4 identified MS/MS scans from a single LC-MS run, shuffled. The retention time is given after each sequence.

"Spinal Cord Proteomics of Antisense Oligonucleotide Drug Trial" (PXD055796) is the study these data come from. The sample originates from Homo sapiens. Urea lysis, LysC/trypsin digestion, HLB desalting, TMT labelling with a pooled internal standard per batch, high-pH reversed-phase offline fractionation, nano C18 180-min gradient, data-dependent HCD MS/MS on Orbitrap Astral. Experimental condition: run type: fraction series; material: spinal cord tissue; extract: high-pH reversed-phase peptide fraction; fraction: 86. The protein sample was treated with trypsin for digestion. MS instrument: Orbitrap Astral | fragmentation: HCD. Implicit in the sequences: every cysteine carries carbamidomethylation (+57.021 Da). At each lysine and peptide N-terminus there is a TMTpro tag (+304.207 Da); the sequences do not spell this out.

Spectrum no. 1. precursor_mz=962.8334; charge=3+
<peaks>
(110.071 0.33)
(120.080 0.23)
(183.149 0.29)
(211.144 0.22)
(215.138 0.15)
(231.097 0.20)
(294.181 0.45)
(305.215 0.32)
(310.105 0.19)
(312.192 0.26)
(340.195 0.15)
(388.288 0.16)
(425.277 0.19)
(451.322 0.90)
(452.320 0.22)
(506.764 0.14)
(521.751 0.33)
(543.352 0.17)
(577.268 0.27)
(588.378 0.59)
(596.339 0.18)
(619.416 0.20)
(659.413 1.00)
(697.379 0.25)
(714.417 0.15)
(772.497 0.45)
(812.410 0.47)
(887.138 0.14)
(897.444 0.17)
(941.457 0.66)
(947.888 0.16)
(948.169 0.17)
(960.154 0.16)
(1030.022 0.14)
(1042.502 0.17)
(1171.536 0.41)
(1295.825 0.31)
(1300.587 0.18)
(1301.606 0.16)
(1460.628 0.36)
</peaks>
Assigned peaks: y1 (451.322), y2 (588.378), y3 (659.413), y4 (772.497), y7++ (543.352), y9 (1295.825), b3 (596.339), b4 (697.379), b5 (812.410), b6 (941.457), b7 (1042.502), b8 (1171.536), b9 (1300.587), b10 (1460.628), PL-CO internal (183.149), PL internal (211.144), LT internal (215.138), ET internal (231.097), PLT-H2O internal (294.181), PLT internal (312.192), PLTI internal (425.277), imm H (110.071), whole tag (305.215)
Rank 1: GYATDETEECMPLTIVLAHK
P(correct): 99%
Runners-up: none
Retention time: 11.8 min

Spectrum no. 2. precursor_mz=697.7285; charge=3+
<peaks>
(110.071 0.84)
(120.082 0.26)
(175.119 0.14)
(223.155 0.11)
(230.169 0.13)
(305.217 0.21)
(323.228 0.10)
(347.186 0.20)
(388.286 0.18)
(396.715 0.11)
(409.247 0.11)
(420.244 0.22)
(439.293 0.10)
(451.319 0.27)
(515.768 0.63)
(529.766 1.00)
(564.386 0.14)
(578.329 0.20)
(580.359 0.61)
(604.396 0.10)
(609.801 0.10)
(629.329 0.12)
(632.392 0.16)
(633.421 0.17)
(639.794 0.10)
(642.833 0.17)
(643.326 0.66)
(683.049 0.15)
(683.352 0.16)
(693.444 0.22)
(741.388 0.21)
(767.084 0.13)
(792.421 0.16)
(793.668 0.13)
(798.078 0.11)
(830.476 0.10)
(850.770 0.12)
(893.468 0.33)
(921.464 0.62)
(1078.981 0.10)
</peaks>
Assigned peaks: y1 (451.319), y2 (580.359), y3 (693.444), b1 (420.244), b3 (632.392), b4 (792.421), b5 (921.464), b6++ (529.766), b8++ (643.326), a3 (604.396), a5 (893.468), imm H (110.071)
Rank 1: DLVCEHLNLLEK
P(correct): 99%
Runners-up: none
Retention time: 9.4 min

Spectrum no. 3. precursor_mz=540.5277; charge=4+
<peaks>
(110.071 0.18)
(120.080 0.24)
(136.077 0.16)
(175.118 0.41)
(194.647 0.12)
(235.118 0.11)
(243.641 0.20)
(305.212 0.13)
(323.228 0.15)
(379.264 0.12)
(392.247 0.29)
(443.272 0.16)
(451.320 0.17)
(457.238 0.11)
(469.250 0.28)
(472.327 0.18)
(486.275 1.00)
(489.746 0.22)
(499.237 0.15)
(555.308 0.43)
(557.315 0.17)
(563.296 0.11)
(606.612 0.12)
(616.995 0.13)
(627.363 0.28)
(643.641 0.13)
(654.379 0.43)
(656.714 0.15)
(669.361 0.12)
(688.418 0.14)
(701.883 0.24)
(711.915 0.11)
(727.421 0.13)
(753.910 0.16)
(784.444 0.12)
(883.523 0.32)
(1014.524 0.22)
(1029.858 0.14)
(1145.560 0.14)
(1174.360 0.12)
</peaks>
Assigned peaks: y1 (175.118), y4 (486.275), y4++ (243.641), y5 (557.315), y7 (727.421), y8 (784.444), y9 (883.523), b1 (392.247), b2 (555.308), b3 (654.379), b7 (1014.524), b8 (1145.560), y4-NH3 (469.250), imm Y (136.077), whole tag (305.212)
Rank 1: SYVSSGEMMVGGLAPGR(+0.98)R
P(correct): 90%
Runners-up: none
Retention time: 8.2 min

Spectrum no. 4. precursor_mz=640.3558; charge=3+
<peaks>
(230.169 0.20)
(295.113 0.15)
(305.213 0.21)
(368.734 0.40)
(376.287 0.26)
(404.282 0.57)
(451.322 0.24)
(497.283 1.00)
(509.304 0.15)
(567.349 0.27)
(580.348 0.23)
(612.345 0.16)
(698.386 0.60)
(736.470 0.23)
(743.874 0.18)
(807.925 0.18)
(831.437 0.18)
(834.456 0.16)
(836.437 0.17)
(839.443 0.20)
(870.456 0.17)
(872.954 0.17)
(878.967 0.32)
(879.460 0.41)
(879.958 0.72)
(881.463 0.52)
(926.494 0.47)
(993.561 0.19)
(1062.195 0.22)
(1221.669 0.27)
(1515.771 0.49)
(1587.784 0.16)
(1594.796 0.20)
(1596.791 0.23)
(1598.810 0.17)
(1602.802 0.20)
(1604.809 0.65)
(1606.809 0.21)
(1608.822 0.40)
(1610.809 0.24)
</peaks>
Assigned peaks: y1 (451.322), y3 (736.470), y3++ (368.734), y6 (993.561), y6++ (497.283), y8 (1221.669), y10 (1515.771), b1 (404.282), b2 (567.349), b3 (698.386), b5 (926.494), y4-NH3 (834.456), a1 (376.287), YM internal (295.113), whole tag (305.213)
Rank 1: VYMIDAADREK
P(correct): 98%
Runners-up: none
Retention time: 5.5 min